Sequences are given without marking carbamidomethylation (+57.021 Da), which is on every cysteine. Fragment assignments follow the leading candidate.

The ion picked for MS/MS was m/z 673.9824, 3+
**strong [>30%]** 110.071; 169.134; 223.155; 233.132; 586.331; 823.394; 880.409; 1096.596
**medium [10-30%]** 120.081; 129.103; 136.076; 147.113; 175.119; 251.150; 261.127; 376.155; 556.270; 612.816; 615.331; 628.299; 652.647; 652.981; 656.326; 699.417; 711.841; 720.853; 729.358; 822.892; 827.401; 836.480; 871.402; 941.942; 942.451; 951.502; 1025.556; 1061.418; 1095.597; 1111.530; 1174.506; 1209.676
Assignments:
imm H 110.071
imm F 120.081
y1 175.119
int HL-CO 223.155
a2 233.132
int HL 251.150
b2 261.127
b3 376.155
y10++ 556.270
y6 586.331
y11++ 612.816
precursor-CH4SO+++ 652.647
precursor-CH4SO+++ M+1 652.981
y12++ 656.326
y7 699.417
y13-H2O++ 711.841
y13++ 720.853
y15++ 822.892
y15++ M+1 823.394
y8 836.480
y16-H2O++ 871.402
y16++ 880.409
y9 951.502
y10 1111.530
Best match: M[+15.9949]IDGFESLCDHLPAATAR
Confidence: high
Modifications: oxidation on M1
Chemical formula: C85H134N24O29S2
Share of listed intensity explained: 72%
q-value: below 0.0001
Measured neutral mass: 2018.925 Da

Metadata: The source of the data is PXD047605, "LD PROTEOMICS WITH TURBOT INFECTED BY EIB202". Sampled organism(s): Scophthalmus maximus. Recorded for this sample: material: liver lipid droplets; time: 48 hours post-injection; treatment: PBS injection (control). Proteolysis was carried out with trypsin. Mass spectrometer Q Exactive HF, fragmentation HCD.